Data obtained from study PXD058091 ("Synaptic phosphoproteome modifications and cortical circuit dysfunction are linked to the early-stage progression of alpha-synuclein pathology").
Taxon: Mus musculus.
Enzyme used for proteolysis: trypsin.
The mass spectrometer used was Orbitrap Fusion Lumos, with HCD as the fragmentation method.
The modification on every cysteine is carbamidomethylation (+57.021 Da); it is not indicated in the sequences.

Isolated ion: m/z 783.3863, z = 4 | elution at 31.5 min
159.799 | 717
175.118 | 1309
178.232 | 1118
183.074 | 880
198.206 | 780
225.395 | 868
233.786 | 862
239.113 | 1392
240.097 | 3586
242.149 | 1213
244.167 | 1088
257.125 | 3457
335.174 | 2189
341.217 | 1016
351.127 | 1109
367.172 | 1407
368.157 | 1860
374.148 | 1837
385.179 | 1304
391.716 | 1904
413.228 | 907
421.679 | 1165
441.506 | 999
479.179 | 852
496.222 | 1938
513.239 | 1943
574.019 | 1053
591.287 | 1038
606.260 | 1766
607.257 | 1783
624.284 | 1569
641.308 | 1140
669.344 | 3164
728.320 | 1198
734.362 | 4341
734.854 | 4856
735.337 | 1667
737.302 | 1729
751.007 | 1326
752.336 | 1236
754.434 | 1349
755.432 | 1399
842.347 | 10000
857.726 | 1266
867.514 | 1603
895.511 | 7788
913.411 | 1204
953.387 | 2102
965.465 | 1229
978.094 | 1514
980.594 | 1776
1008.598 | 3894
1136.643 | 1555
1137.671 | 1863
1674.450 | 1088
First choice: RQQQQLLIQQQQQQQQQQPQQNHMS at M+1
Confidence: 0.90
PTMs: none
Calculated mass: 3128.5282 Da
Order not fixed by the main ion series: R1-Q3, Q10-N22, H23-S25
Marked peaks: 335.174 (b5++) | 374.148 (y3) | 391.716 (b6++) | 413.228 (b3) | 513.239 (QQQQ internal) | 669.344 (b5) | 867.514 (a7) | 895.511 (b7) | 980.594 (a8) | 1008.598 (b8) | 1136.643 (b9)